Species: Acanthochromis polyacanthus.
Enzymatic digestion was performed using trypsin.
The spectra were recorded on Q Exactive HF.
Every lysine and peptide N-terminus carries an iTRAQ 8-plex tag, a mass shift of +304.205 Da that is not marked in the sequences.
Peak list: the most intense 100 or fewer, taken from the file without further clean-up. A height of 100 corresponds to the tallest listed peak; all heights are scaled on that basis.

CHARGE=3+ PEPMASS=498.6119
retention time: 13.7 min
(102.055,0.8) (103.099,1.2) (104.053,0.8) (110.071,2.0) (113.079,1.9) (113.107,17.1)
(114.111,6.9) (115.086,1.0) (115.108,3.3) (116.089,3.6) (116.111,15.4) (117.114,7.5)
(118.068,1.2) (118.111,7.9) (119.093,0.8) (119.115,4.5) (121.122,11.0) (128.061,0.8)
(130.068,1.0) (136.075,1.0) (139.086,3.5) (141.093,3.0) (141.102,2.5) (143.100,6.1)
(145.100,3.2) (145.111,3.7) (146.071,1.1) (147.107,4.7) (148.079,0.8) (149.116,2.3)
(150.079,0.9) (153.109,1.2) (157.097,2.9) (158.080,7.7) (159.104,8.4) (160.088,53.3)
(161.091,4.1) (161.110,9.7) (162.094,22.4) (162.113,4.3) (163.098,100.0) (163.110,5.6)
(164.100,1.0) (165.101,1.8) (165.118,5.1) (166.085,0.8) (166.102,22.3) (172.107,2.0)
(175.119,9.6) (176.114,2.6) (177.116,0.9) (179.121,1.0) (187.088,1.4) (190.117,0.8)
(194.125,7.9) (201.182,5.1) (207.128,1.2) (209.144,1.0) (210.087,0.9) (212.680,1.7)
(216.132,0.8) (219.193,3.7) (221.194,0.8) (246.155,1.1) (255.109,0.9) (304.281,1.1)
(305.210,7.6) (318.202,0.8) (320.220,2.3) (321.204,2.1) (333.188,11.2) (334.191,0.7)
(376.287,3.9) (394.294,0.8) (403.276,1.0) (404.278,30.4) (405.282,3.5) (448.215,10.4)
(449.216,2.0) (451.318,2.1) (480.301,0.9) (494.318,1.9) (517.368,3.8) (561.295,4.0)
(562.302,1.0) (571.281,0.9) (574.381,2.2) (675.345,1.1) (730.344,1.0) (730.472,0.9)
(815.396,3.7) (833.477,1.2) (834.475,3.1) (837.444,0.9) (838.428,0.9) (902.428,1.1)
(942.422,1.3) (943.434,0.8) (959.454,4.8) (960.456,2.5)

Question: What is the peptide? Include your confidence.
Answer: VIGSGTNLDSAR
Probability correct: 99%

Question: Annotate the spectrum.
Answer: 404.278 (b1); 113.107 (reporter ion); 116.111 (reporter ion); 333.188 (y3); 121.122 (reporter ion); 448.215 (y4); 175.119 (y1); 118.111 (reporter ion); 305.210 (tag ion); 117.114 (reporter ion); 114.111 (reporter ion); 959.454 (y10-H2O); 119.115 (reporter ion); 561.295 (y5); 376.287 (a1); 517.368 (b2); 815.396 (y8-H2O); 405.282 (b1 isotope); 115.108 (reporter ion); 960.456 (y10-H2O isotope); 574.381 (b3); 449.216 (y4 isotope); 675.345 (y6); 246.155 (y2); 902.428 (y9-H2O); 562.302 (y5 isotope); 334.191 (y3 isotope)

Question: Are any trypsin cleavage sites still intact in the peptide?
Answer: Zero.